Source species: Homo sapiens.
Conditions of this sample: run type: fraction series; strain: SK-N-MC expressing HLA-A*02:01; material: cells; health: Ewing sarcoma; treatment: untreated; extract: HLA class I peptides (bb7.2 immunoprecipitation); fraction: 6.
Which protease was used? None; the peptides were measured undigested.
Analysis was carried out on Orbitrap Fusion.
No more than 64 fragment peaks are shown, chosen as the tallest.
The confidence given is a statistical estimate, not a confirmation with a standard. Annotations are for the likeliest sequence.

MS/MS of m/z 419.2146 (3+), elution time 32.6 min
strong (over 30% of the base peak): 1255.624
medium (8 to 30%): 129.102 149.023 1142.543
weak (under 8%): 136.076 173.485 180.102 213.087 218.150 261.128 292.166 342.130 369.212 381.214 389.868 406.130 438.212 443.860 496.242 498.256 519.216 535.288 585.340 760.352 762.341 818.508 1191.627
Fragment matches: 218.150 = y2; 381.214 = y3; 496.242 = y4; 369.212 = y6 2+; 498.256 = y8 2+; 1142.543 = y9; 261.128 = b2; 519.216 = b4; 438.212 = b7 2+; 1255.624 = precursor; 136.076 = immonium Y
Candidate sequences:
1. LM(+15.99)EEIKDYKA (good, 90%)
Chemical formula: C55H90N12O19S
Calculated monoisotopic mass: 1254.6166 Da
Intensity explained: 70%
Backbone bonds with an ion: 6 of 9
Order taken from the database: I5-K6, K9-A10